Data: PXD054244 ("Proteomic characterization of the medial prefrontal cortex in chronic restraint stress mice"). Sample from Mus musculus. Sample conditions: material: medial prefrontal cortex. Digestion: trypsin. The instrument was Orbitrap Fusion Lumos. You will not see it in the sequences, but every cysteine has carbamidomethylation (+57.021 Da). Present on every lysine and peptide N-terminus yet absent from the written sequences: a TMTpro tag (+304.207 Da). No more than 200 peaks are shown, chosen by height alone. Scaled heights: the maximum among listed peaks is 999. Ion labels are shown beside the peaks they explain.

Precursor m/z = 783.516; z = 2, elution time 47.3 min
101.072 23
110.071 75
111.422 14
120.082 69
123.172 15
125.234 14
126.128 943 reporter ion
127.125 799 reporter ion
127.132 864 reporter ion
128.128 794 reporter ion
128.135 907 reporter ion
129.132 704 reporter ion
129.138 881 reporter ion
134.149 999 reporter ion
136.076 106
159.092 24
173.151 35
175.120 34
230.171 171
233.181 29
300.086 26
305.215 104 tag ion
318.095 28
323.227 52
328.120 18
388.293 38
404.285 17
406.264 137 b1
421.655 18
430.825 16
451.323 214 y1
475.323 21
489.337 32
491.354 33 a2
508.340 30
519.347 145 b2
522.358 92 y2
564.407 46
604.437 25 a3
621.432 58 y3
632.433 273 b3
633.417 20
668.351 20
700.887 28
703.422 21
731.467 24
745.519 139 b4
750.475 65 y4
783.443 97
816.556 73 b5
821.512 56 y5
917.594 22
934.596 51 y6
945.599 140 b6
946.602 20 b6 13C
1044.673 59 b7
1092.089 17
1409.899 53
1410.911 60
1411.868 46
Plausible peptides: {"TLLLAEVAK": "high"}
Molecular formula: C60[13C]14H130N12[15N]4O19
Calculated monoisotopic mass: 1565.0049 Da
Share of listed intensity explained: 86%
Protein: NACHT and WD repeat domain-containing protein 2 (Nwd2, Q6P5U7)
Position in protein: 423-431
Species: Mus musculus
Stretches of unproven order: none